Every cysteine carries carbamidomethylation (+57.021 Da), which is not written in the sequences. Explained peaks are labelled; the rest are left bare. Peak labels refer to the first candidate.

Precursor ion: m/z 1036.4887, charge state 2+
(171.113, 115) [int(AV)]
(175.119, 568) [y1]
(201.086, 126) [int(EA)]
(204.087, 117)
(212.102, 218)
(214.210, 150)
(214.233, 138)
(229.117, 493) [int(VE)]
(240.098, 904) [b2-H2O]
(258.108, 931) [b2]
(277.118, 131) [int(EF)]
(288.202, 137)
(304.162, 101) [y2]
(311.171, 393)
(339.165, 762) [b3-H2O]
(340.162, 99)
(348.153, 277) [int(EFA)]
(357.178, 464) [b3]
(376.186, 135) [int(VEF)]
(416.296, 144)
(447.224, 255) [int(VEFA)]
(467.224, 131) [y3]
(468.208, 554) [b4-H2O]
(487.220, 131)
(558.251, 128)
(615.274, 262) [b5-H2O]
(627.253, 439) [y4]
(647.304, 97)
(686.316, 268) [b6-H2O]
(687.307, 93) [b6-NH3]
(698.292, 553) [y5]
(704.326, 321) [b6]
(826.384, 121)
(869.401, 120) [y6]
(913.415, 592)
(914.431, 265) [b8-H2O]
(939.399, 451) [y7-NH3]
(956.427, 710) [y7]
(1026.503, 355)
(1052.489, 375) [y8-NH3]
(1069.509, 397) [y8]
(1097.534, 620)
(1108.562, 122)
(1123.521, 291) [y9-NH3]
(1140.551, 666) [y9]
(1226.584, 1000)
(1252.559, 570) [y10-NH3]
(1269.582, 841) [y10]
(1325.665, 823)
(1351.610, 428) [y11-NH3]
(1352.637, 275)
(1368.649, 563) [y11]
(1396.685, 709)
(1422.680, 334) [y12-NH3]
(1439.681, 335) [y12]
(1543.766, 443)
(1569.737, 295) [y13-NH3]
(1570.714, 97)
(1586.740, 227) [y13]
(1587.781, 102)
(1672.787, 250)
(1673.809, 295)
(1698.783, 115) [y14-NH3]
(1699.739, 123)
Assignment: EQVEFAVEAISK[Carbamyl]ACYER (0.90)
PTMs: carbamylation on K12
Elemental formula: C89H138N24O31S
Calculated mass: 2070.9681 Da
Mass error: -2.5 ppm
Share of listed intensity explained: 66%
Backbone bonds with an ion: 15 of 16
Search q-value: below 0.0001
From protein: Myosin motor domain-containing protein (DPMN_026642, A0A9D4RDQ0)
Residues: 316-332
Organism: Dreissena polymorpha

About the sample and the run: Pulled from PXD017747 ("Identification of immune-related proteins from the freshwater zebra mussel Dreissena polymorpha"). Taxon: Dreissena polymorpha. The digest was prepared with trypsin. MS used: Q Exactive HF.